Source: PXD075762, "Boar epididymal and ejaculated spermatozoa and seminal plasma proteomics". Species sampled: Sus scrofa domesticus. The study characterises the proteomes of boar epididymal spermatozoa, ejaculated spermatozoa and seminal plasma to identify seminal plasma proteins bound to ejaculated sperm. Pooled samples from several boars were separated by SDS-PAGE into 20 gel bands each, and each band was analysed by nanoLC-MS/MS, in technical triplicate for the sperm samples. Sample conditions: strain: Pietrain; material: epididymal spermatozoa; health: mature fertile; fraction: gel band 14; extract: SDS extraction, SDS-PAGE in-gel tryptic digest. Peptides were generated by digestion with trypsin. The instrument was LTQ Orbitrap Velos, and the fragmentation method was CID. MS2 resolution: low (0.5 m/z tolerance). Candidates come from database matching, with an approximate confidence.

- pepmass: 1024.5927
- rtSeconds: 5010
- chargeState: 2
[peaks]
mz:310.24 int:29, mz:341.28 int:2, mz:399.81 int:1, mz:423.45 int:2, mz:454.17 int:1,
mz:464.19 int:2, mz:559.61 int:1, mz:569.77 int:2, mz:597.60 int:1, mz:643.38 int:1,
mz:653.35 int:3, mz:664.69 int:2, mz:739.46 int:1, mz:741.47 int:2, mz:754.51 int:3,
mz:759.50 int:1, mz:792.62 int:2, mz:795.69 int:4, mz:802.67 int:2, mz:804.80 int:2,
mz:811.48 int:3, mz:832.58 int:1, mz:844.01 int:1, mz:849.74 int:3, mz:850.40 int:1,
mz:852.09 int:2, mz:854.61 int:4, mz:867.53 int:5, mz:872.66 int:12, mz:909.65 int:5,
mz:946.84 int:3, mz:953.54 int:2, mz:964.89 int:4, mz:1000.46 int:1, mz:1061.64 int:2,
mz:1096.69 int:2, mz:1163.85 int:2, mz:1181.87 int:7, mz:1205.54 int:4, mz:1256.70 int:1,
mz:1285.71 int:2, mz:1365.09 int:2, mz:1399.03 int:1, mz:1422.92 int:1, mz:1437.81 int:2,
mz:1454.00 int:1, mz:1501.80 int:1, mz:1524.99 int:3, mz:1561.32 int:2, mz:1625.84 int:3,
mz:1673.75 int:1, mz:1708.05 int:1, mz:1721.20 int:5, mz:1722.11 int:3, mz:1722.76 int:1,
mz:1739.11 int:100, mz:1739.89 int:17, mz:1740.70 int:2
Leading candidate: QVLLGDQIPKFTIATLPPP (0.99)
Elemental formula: C97H158N22O26 | Calculated monoisotopic mass: 2047.1718 Da | Mass error: -0.4 ppm | Bonds covered: 5 of 18 | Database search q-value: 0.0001 | Taxon: Sus scrofa | Residues the ladder does not order: Q1-L3, L4-Q7, P9-A14, T15-L16
Fragment annotation: 310.24 [y3], 341.28 [b3], 754.51 [b7], 792.62 [y8-NH3], 849.74 [b8-H2O], 854.61 [y16^2], 867.53 [b8], 1181.87 [y11], 1524.99 [b14], 1721.20 [b16-H2O], 1739.11 [b16]